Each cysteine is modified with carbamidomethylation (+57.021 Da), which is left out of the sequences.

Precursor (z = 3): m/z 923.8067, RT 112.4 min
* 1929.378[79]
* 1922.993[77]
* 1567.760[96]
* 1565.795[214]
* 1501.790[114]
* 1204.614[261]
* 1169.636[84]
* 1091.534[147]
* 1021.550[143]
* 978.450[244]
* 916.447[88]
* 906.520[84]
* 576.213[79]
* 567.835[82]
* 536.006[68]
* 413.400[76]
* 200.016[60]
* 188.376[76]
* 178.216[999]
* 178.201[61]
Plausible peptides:
#1 HEPIGVCGQIIPWNFPLLM(+15.99)FAWK (60%)
Fragment annotation:
* 1929.378[79] [unassigned]
* 1922.993[77] [unassigned]
* 1567.760[96] [unassigned]
* 1565.795[214] [y12+]
* 1501.790[114] [y12-CH4SO+]
* 1204.614[261] [b11+]
* 1169.636[84] [unassigned]
* 1091.534[147] [b10+]
* 1021.550[143] [y8+]
* 978.450[244] [b9+]
* 916.447[88] [unassigned]
* 906.520[84] [unassigned]
* 576.213[79] [unassigned]
* 567.835[82] [unassigned]
* 536.006[68] [unassigned]
* 413.400[76] [unassigned]
* 200.016[60] [unassigned]
* 188.376[76] [unassigned]
* 178.216[999] [unassigned]
* 178.201[61] [unassigned]

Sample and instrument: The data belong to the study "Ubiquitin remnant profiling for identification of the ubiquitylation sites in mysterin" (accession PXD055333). The origin of the sample is Homo sapiens. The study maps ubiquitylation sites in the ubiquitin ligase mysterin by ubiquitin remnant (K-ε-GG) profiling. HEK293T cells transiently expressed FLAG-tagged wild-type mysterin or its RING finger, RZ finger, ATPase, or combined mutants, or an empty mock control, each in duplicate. Conditions of this sample: strain: HEK293T; material: cells; genotype: mysterin RING finger and RZ finger mutant (H4014N/H4509A) overexpression; extract: K-ε-GG ubiquitin remnant peptide enrichment. Enzyme: trypsin. The instrument in this experiment was Orbitrap Fusion Lumos; ions were fragmented by HCD.